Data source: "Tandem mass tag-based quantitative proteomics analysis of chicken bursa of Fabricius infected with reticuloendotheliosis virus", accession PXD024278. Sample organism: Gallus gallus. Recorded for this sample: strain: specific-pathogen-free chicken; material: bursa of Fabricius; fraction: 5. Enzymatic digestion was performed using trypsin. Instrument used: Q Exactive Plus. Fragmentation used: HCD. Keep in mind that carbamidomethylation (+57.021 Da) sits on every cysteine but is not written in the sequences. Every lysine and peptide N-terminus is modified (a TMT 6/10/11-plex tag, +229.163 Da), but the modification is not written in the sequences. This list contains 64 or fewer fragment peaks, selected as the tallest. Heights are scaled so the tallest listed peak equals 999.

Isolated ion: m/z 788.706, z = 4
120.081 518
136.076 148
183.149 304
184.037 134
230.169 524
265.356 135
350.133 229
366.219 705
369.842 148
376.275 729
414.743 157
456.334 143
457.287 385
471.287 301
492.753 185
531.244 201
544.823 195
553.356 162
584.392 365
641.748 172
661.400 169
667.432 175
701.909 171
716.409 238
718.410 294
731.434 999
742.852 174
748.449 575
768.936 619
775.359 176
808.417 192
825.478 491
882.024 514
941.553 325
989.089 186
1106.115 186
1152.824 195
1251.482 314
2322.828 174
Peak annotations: {"376.275": "y1 +K", "748.449": "y4 +PQF", "553.356": "y5++ +K", "661.400": "y7++ +SE", "718.410": "y8++ +N", "768.936": "y9++ +T", "825.478": "y10++ +L", "882.024": "y11++ +L", "1106.115": "y15++", "456.334": "b2 +LL", "584.392": "b3 +Q", "731.434": "b4 +M[Oxidation]", "941.553": "b6 +PL", "366.219": "y4-NH3++", "667.432": "b4-CH4SO", "350.133": "internal FSD", "120.081": "imm(F)", "230.169": "cleaved tag"}
Leading candidate: LLQM[Oxidation]PLFSDVLLTNSEKPQFK
Chance of being right: 99%
Modified residues: oxidation on M4 | Theoretical neutral mass: 3150.7971 Da | Bond coverage: 12 of 20 | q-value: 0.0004 | From protein: PX domain-containing protein kinase-like protein (PXK, A0A3Q2U3Q2) | Residues: 390-410 | Precursor neutral mass: 3150.795 Da